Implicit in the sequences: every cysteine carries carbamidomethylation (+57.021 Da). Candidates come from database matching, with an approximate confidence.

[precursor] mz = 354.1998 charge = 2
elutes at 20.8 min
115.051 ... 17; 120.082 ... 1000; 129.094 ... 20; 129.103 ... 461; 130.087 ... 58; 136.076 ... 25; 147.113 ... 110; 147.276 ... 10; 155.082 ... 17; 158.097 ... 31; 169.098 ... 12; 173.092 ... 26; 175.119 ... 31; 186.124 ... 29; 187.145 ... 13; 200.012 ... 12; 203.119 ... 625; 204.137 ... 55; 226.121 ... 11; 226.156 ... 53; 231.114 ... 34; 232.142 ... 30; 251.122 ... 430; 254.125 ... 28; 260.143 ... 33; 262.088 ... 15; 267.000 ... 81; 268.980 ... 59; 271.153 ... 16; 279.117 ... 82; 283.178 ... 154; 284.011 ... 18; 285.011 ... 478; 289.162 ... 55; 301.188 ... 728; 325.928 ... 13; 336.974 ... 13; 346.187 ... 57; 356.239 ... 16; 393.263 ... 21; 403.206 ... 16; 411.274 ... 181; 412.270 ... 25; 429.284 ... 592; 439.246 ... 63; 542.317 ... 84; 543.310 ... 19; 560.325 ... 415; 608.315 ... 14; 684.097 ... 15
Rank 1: FMKPGK (confidence 0.99)
PTMs: none; Molecular formula: C33H54N8O7S; Calculated mass: 706.3836 Da; Precursor mass error: +2.0 ppm; Protein match: Large ribosomal subunit protein eL27 (RPL27, P61353); Protein positions: 4-9; Observed mass: 706.385 Da; Order not fixed by the main ion series: none
Matched peaks: 120.082 (Imm-F); 129.103 (y1-18); 130.087 (y1-17); 147.113 (y1); 155.082 (PG internal); 186.124 (y2-18); 204.137 (y2); 226.156 (KP internal); 251.122 (a2); 260.143 (MK internal); 279.117 (b2); 283.178 (y3-18); 301.188 (y3); 411.274 (y4-18); 429.284 (y4); 560.325 (y5)

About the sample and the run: Origin (species): Homo sapiens. Digested with trypsin. Fragmentation method: HCD.